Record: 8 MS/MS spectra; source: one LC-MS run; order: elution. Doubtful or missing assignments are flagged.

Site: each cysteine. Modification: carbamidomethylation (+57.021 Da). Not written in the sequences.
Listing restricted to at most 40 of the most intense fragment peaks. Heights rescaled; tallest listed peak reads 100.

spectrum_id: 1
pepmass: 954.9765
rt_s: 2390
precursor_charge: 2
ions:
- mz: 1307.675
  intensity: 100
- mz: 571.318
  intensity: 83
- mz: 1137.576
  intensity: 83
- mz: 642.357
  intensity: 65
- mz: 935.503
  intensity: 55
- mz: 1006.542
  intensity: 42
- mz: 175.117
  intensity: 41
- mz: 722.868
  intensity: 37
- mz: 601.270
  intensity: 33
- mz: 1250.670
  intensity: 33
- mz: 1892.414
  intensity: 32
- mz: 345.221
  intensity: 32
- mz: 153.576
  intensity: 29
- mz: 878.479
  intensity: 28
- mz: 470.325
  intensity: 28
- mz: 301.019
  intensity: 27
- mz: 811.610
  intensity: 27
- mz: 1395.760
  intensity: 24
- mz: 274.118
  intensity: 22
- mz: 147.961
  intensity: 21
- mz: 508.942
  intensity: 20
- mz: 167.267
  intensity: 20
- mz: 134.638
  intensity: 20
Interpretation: FSGATHGLMAGHVAPEAVR picked at isotope +1
Confidence in the match: 99%
Modifications: none | Cleavages seen: 11 of 18 | Organism: Nitrospira moscoviensis | Observed mass: 1907.938 Da (M+1 peak)
Matched peaks: 175.117 is y1 | 345.221 is y3 | 571.318 is y5 | 642.357 is y6 | 878.479 is y8 | 935.503 is y9 | 1006.542 is y10 | 1137.576 is y11 | 1250.670 is y12 | 1307.675 is y13 | 722.868 is y14++ | 601.270 is b6 | 274.118 is b3-H2O

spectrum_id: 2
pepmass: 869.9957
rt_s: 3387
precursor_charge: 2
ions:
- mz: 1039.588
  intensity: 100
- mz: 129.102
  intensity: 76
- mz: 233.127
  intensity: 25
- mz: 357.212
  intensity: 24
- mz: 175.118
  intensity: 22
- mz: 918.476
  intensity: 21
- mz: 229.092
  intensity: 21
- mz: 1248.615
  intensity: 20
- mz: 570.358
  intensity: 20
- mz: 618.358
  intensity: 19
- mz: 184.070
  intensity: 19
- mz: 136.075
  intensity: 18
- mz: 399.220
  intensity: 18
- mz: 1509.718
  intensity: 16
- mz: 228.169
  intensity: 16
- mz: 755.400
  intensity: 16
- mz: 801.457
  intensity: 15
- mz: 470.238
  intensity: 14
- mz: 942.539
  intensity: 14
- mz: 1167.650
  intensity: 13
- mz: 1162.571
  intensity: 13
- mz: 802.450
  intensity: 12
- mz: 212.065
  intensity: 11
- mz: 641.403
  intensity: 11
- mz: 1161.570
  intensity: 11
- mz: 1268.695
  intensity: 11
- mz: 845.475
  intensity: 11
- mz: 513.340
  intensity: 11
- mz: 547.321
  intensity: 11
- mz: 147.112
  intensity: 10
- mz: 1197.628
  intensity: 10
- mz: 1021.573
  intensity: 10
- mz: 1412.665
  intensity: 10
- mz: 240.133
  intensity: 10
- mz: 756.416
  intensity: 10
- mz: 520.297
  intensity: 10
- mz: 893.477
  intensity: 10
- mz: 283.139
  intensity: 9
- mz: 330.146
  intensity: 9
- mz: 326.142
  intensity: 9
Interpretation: VKELTGAPPGFAGPVGLK picked at isotope +1
Confidence in the match: 99%
Modifications: none | Cleavages seen: 11 of 17 | Organism: Nitrospira moscoviensis | Observed mass: 1737.977 Da (M+1 peak)
Matched peaks: 147.112 is y1 | 513.340 is y5 | 570.358 is y6 | 641.403 is y7 | 845.475 is y9 | 942.539 is y10 | 1039.588 is y11 | 520.297 is y11++ | 1167.650 is y13 | 1268.695 is y14 | 228.169 is b2 | 357.212 is b3 | 129.102 is y1-H2O | 470.238 is int(PPGFA)

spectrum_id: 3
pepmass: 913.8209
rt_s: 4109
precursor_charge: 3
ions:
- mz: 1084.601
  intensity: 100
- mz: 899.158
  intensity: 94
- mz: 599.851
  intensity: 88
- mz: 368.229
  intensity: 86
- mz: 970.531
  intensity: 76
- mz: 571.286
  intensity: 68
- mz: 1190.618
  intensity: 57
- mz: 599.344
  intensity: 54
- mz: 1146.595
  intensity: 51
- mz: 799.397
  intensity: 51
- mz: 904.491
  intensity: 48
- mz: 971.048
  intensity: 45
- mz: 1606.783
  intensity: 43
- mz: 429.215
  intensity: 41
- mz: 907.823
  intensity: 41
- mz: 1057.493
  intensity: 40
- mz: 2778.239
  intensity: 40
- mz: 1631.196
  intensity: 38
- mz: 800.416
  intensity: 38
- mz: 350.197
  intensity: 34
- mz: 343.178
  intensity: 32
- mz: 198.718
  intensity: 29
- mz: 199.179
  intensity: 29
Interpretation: TTRPDIDVAHGYVELARPSLSTALR picked at isotope +1
Confidence in the match: 60%
Observed mass: 2738.441 Da (M+1 peak)
Matched peaks: 970.531 is y18++ | 1084.601 is y20++ | 571.286 is b5 | 799.397 is b7 | 1190.618 is b22++ | 907.823 is p-NH3+++

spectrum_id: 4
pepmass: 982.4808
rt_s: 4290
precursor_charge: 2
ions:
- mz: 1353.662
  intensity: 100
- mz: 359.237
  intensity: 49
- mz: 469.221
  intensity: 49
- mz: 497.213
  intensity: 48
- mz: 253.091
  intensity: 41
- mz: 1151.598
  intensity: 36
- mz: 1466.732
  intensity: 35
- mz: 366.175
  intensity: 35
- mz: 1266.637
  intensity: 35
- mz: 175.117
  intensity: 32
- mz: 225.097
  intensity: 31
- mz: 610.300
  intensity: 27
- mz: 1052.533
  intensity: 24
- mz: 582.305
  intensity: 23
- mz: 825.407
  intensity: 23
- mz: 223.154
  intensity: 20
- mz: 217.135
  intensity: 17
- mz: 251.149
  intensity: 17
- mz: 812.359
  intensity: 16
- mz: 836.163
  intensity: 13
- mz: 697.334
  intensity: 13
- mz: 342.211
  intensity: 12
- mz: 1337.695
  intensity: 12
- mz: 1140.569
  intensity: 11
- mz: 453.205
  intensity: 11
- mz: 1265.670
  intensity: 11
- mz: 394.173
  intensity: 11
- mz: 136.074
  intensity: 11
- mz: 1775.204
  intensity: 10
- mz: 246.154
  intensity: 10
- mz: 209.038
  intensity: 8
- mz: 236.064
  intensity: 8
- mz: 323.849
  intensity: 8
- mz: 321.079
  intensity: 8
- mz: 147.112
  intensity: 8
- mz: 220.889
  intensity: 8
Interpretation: MIDHLSDVNLTYSDLAR picked at isotope +1
Confidence in the match: 99%
Modifications: none | Cleavages seen: 9 of 16 | Organism: Nitrospira moscoviensis | Observed mass: 1962.947 Da (M+1 peak)
Matched peaks: 175.117 is y1 | 246.154 is y2 | 359.237 is y3 | 825.407 is y7 | 1052.533 is y9 | 1151.598 is y10 | 1266.637 is y11 | 1353.662 is y12 | 1466.732 is y13 | 497.213 is b4 | 610.300 is b5 | 697.334 is b6 | 812.359 is b7 | 342.211 is y3-NH3 | 217.135 is a2 | 469.221 is a4 | 582.305 is a5 | 223.154 is int(HL-CO) | 225.097 is int(DH-CO) | 251.149 is int(HL) | 253.091 is int(DH) | 366.175 is int(IDH) | 453.205 is int(DHLS) | 136.074 is imm. Y

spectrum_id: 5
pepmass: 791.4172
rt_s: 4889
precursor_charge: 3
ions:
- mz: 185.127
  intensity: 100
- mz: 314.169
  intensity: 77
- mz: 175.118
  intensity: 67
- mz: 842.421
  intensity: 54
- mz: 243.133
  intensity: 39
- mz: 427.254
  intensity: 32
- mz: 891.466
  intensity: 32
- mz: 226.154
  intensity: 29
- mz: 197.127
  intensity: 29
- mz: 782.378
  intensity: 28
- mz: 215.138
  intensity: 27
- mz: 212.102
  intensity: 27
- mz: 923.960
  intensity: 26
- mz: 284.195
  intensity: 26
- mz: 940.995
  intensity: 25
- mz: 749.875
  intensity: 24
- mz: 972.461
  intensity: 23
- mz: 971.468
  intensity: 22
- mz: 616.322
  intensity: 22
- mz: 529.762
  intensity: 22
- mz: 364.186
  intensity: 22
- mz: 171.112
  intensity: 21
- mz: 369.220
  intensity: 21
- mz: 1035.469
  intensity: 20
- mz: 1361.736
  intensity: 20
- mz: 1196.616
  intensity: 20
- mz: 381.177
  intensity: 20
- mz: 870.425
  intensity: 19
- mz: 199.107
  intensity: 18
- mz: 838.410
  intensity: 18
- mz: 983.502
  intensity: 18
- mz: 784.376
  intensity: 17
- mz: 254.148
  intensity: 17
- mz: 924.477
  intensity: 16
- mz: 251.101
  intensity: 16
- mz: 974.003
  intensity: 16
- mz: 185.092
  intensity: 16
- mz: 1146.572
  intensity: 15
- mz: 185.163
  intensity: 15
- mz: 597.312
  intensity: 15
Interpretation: ALELVGLLAGSSPKPADEIESM[Oxidation]K picked at isotope +1
Confidence in the match: 90%
Modifications: oxidation on M22 | Cleavages seen: 6 of 22 | Organism: Nitrospira moscoviensis | Observed mass: 2371.230 Da (M+1 peak)
Matched peaks: 381.177 is y3 | 1035.469 is y9 | 838.410 is y16++ | 185.127 is b2 | 314.169 is b3 | 427.254 is b4 | 971.468 is y9-CH4SO | 1196.616 is y11-CH4SO | 284.195 is int(GLL)

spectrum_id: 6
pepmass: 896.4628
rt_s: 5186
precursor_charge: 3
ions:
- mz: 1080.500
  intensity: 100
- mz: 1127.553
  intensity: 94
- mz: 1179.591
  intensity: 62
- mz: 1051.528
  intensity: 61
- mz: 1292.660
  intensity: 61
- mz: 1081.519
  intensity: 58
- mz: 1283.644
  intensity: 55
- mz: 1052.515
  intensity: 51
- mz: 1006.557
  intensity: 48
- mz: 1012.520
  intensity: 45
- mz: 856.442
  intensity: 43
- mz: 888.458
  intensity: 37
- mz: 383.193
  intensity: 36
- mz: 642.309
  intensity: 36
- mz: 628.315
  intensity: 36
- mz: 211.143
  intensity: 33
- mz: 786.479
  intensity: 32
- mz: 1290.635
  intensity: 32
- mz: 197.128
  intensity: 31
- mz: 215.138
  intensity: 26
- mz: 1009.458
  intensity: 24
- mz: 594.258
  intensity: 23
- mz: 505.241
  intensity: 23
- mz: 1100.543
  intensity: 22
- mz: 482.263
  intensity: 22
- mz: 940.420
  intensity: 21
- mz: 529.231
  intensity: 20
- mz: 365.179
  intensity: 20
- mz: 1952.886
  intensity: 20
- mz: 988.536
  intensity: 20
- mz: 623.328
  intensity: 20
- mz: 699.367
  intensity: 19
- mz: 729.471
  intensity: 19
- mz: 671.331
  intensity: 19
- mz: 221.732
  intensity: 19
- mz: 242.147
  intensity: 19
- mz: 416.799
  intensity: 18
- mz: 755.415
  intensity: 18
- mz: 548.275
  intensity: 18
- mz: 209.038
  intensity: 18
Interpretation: RIDYAEFGGAPLLGVN[Deamidated]GVTIICHGR picked at isotope +1
Confidence in the match: 90%
Modifications: deamidation on N16 | Cleavages seen: 11 of 24 | Organism: Nitrospira moscoviensis | Observed mass: 2686.367 Da (M+1 peak)
Matched peaks: 529.231 is y4 | 642.309 is y5 | 856.442 is y7 | 1012.520 is y9 | 1127.553 is y10 | 1283.644 is y12 | 755.415 is y14++ | 548.275 is b4 | 1009.458 is b9 | 505.241 is b9++ | 1080.500 is b10 | 1290.635 is b12

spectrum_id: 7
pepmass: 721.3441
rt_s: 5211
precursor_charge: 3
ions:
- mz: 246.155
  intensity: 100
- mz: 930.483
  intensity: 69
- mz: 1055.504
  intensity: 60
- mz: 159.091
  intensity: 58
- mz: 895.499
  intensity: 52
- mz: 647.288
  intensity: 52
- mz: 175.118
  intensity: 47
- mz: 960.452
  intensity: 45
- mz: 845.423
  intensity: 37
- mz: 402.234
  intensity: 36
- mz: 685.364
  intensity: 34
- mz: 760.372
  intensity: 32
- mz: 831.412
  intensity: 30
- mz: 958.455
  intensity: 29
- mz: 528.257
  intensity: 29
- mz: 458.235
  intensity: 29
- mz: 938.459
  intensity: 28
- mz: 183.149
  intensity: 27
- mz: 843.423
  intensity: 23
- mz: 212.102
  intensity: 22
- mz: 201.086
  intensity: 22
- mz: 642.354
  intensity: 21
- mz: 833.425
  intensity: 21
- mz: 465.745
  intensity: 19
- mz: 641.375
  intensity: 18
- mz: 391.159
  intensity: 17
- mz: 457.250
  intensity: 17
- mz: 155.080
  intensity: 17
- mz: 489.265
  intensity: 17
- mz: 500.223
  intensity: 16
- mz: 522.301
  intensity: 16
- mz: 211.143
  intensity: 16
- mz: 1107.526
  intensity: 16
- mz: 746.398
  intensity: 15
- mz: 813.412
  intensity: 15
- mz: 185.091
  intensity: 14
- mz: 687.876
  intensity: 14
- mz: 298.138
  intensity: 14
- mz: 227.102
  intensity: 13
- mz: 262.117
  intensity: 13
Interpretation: HGFSAFLAEFPNSDLAPN[Deamidated]AR
Confidence in the match: 50%
Alternatives: HGFSAFLAEFPN[Deamidated]SDLAPNAR (confidence 50%)
Organism: Nitrospira moscoviensis | Observed mass: 2161.010 Da
Matched peaks (top candidate): 175.118 is y1 | 246.155 is y2 | 458.235 is y4 | 642.354 is y6 | 958.455 is y9 | 1055.504 is y10 | 528.257 is y10++ | 500.223 is b5 | 647.288 is b6 | 760.372 is b7 | 831.412 is b8 | 960.452 is b9 | 1107.526 is b10 | 201.086 is int(AE) | 212.102 is int(PN)

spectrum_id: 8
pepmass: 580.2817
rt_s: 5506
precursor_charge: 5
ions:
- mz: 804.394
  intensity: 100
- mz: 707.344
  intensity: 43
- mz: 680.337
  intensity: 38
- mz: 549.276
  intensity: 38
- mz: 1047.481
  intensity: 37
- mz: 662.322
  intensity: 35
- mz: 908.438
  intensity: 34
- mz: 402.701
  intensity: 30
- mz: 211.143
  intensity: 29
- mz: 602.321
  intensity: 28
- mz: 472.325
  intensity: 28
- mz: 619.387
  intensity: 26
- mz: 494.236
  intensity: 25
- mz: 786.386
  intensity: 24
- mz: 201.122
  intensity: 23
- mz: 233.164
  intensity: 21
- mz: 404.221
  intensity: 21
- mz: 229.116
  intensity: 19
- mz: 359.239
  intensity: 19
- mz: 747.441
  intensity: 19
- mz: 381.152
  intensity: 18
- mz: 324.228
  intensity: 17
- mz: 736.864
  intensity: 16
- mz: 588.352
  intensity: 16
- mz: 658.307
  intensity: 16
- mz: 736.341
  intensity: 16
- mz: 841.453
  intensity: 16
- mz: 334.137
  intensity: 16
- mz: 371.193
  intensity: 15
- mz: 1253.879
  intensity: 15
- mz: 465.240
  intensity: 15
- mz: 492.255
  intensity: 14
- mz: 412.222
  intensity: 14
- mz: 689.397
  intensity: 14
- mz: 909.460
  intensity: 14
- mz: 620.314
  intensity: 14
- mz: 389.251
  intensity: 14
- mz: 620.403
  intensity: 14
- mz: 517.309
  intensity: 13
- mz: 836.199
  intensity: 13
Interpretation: GADHISVVEYSGSETLDAFIPSAGGPYR picked at isotope +2
Confidence in the match: 90%
Modifications: none | Cleavages seen: 9 of 27 | Organism: Nitrospira moscoviensis | Observed mass: 2896.372 Da (M+2 peak)
Matched peaks: 492.255 is y4 | 549.276 is y5 | 620.314 is y6 | 707.344 is y7 | 804.394 is y8 | 402.701 is y8++ | 381.152 is b4 | 494.236 is b5 | 680.337 is b7 | 908.438 is b9 | 786.386 is y8-H2O | 662.322 is b7-H2O | 201.122 is int(IS) | 211.143 is int(IP) | 229.116 is int(VE) | 334.137 is int(DAF)

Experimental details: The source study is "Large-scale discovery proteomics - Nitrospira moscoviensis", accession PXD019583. Sample origin: Nitrospira moscoviensis. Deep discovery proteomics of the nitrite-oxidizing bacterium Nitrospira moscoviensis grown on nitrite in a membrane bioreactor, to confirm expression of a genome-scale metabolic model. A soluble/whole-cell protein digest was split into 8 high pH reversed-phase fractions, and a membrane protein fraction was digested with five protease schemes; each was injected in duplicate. The sample was digested using trypsin. Mass spectrometer used: Q Exactive.